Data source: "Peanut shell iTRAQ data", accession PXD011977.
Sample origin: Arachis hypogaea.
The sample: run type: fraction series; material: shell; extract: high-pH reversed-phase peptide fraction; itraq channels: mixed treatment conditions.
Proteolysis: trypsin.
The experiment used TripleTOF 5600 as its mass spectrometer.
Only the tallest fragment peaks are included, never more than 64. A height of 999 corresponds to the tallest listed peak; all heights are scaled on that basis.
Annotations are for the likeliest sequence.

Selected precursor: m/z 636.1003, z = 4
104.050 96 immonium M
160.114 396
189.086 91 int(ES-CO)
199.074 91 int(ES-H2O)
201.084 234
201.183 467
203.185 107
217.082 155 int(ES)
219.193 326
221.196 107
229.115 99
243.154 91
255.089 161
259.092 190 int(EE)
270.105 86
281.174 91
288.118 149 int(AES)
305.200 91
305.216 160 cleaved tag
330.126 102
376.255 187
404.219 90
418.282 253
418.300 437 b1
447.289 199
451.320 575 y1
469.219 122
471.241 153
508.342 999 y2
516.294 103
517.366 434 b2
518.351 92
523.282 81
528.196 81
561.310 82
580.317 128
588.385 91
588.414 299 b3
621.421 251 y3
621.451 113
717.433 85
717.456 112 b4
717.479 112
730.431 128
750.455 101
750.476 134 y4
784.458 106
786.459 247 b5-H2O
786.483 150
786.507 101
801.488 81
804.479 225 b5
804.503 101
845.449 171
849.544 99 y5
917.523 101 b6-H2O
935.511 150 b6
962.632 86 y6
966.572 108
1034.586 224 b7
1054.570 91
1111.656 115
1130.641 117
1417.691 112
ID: [iTRAQ8plex]-LVAESMVSEAEEIVELGK[iTRAQ8plex]
Reliability: secure, 99%
Modified residues: an iTRAQ 8-plex tag on the N-terminus and an iTRAQ 8-plex tag on K18 | Calculated mass: 2540.3869 Da | Error: -5.8 ppm | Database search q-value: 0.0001